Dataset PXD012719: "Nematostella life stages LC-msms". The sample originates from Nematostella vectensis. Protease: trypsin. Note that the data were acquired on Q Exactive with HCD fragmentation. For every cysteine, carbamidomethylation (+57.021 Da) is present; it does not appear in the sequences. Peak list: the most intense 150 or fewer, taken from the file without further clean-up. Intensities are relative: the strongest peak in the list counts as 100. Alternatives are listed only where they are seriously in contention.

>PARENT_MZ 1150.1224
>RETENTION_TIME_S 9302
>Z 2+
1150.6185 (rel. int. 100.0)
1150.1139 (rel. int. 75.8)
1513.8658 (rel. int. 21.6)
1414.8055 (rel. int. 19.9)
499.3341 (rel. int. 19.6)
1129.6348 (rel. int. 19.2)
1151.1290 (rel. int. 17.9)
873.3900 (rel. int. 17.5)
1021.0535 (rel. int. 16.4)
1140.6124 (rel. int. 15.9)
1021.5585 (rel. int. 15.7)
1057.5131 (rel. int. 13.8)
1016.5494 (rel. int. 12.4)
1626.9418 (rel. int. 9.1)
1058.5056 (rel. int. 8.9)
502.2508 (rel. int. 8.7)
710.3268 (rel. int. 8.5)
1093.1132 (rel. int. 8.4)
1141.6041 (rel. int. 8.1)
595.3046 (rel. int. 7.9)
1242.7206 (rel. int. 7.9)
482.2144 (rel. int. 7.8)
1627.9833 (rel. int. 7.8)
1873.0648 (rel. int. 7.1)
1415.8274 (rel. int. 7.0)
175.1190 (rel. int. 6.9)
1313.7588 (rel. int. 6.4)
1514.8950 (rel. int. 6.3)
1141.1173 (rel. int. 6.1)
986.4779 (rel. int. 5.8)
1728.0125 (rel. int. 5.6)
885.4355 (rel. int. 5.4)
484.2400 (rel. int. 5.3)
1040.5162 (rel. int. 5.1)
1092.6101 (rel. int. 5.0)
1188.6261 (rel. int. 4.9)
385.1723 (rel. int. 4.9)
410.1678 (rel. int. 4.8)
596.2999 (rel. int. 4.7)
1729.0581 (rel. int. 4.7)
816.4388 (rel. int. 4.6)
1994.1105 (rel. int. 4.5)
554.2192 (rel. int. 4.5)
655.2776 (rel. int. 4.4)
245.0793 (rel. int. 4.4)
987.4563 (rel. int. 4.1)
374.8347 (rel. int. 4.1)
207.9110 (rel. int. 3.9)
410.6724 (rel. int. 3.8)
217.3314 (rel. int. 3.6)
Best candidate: DGPSAGSTIVTALLSLAMDKPVR - almost certain
Bond coverage: 12 of 22
Explained peaks: 1150.6185 parent²⁺ M+1 | 1150.1139 parent²⁺ | 1513.8658 y14 | 1414.8055 y13 | 499.3341 y4 | 1129.6348 y10 | 1151.1290 parent²⁺ M+2 | 1057.5131 b12 | 1016.5494 y9 | 1626.9418 y15 | 1093.1132 y22²⁺ M+1 | 1242.7206 y11 | 175.1190 y1 | 1313.7588 y12 | 986.4779 b11 | 1728.0125 y16 | 885.4355 b10 | 1092.6101 y22²⁺ | 410.1678 b5-H2O | 816.4388 y7 | 554.2192 b7-H2O